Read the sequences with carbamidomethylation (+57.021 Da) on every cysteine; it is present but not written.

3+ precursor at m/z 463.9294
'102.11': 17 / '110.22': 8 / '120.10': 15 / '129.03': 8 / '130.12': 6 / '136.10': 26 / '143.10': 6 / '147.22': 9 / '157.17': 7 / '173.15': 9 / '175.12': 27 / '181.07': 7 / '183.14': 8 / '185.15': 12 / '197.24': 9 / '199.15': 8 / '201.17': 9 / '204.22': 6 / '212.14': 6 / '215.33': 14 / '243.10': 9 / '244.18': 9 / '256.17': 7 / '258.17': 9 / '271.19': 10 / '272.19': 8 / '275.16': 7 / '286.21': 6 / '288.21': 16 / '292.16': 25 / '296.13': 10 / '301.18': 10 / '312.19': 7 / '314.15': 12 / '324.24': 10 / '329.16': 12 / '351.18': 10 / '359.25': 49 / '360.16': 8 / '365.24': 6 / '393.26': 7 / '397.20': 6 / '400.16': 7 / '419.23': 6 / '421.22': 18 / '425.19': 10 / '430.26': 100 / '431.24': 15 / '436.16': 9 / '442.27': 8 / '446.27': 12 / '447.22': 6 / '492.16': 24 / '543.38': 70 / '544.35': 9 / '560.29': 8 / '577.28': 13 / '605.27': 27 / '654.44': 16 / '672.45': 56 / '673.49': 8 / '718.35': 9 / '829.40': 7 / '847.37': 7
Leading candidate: YQEALIELAALR
ID confidence: confident
Competing matches: none in contention
PTMs: none; Matched intensity: 61%; Bond coverage: 10 of 11; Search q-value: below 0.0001; Residues whose order the peaks leave open: Y1-Q2
Fragment ions: 136.10 is imm(Y); 157.17 is y1-H2O; 175.12 is y1; 271.19 is y2-NH3; 275.16 is b2-NH3; 288.21 is y2; 292.16 is b2; 359.25 is y3; 360.16 is y3 isotope; 421.22 is b3; 430.26 is y4; 431.24 is y4 isotope; 492.16 is b4; 543.38 is y5; 544.35 is y5 isotope; 577.28 is a5; 605.27 is b5; 654.44 is y6-H2O; 672.45 is y6; 673.49 is y6 isotope; 718.35 is b6; 829.40 is b7-H2O; 847.37 is b7

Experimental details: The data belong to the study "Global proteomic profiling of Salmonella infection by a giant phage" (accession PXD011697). The specimen is from Salmonella phage SPN3US. Sample conditions: material: cells; medium: M9CA medium with glucose. Proteins were digested with trypsin. Instrument: Orbitrap Fusion Lumos. Fragments were measured at unit resolution, so match them within 0.5 m/z.